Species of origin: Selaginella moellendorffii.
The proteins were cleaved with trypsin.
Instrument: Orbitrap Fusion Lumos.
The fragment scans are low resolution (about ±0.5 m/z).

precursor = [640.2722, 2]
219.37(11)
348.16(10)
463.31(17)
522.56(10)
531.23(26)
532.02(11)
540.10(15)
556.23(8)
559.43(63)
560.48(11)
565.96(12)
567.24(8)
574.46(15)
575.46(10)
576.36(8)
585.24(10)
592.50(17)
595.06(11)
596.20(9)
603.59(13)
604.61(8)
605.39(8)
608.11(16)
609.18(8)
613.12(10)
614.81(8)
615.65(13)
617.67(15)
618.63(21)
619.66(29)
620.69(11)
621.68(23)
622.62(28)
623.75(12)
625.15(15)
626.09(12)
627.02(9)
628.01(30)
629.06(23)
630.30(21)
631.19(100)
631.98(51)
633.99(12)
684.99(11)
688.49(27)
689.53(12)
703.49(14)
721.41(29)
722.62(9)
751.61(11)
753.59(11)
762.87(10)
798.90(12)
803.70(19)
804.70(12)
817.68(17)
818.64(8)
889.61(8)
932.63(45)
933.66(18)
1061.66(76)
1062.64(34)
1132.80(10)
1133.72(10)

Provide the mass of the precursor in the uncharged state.
Neutral mass = 2 × (m/z − 1.00728) = 1278.530 Da.

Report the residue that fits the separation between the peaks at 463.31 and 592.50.
The match is glutamate (E): gap 129.19, residue mass 129.04.

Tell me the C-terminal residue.
K (lysine).

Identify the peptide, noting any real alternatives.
{"FAEDEEPEDAK": "99%"}

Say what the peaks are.
- 559.43: y5+
- 688.49: y6+ +E
- 817.68: y7+ +E
- 932.63: y8+ +D
- 1061.66: y9+ +E
- 1132.80: y10+ +A
- 219.37: b2+ +FA
- 463.31: b4+ +ED
- 592.50: b5+ +E
- 721.41: b6+ +E
- 1133.72: b10+
- 574.46: b5-H2O+
- 703.49: b6-H2O+
- 631.19: precursor-H2O++
- 560.48: y5+ isotope
- 689.53: y6+ isotope
- 933.66: y8+ isotope

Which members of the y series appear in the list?
y5, y6, y7, y8, y9 and y10.

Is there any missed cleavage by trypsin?
No.

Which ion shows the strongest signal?
The signal at m/z 631.19 is annotated precursor-H2O++: the whole peptide after loss of water.

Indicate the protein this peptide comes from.
Glycoside hydrolase family 1 protein (SELMODRAFT_183972, D8SZ06), residues 146 to 156 (other genes whose proteins hold it: 1).